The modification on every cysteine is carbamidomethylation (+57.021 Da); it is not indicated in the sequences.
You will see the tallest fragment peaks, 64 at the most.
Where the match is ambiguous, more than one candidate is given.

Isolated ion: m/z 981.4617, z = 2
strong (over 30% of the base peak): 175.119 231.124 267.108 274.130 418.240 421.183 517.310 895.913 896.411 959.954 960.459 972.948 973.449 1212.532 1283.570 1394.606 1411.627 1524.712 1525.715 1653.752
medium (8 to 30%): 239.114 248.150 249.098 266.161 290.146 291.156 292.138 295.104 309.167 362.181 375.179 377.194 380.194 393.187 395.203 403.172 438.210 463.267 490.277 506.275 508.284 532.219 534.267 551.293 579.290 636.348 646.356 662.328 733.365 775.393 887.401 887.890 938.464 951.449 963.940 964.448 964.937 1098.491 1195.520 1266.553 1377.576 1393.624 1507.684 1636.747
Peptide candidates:
#1 (carb)-KHELQANCYEEVKDR, probability 99%
Modifications: carbamylation on the N-terminus
Molecular formula: C81H128N26O29S
Theoretical neutral mass: 1960.9061 Da
Error: +1.4 ppm
Matched intensity: 71%
Backbone bonds with an ion: 14 of 14
Protein match: Cofilin-1 (CFL1, P23528)
Ions assigned: 175.119 -> y1; 290.146 -> y2; 418.240 -> y3; 517.310 -> y4; 646.356 -> y5; 775.393 -> y6; 938.464 -> y7; 1098.491 -> y8; 1212.532 -> y9; 1283.570 -> y10; 1411.627 -> y11; 1524.712 -> y12; 1653.752 -> y13; 895.913 -> y14++; 309.167 -> b2; 438.210 -> b3; 551.293 -> b4; 1266.553 -> y10-NH3; 1393.624 -> y11-H2O; 1394.606 -> y11-NH3; 1507.684 -> y12-NH3; 887.401 -> y14-NH3++; 291.156 -> b2-H2O; 292.138 -> b2-NH3; 421.183 -> b3-NH3; 534.267 -> b4-NH3; 662.328 -> b5-NH3; 733.365 -> b6-NH3; 972.948 -> prec-NH3++; 239.114 -> int. HE-CO; 249.098 -> int. HE-H2O; 267.108 -> int. HE; 362.181 -> int. HEL-H2O; 380.194 -> int. HEL; 896.411 -> y14++ isotope; 973.449 -> prec-NH3++ isotope; 1525.715 -> y12 isotope

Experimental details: The sample was obtained from Homo sapiens. Tandem mass spectra were obtained by HCD.